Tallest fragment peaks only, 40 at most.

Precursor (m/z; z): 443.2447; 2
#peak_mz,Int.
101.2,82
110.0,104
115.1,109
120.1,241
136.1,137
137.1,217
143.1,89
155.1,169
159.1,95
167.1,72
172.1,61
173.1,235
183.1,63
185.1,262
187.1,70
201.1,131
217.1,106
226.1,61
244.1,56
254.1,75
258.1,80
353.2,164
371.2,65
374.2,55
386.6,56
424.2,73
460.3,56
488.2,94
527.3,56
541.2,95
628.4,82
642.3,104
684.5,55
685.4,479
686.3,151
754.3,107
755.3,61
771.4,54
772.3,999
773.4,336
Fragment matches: 185.1 y1 | 371.2 y2 | 541.2 y4 | 628.4 y5 | 685.4 y6 | 772.3 y7 | 201.1 b2 | 258.1 b3 | 167.1 y1-H2O | 353.2 y2-H2O | 424.2 y3-H2O | 754.3 y7-H2O | 183.1 b2-H2O | 173.1 a2 | 159.1 imm W | 686.3 y6 M+1 | 773.4 y7 M+1
Plausible peptides: {"ISGSVAWR(+10)": "99%"}
Modifications: a heavy SILAC label on R8
Precursor mass error: +0.5 ppm
Intensity explained: 62%
Neutral mass: 884.475 Da

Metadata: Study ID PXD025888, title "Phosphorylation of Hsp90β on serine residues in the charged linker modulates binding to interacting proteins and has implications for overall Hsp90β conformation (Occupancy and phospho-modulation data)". Sample origin: Homo sapiens. Which instrument? Orbitrap Fusion. Fragment m/z values are accurate only to about 0.5.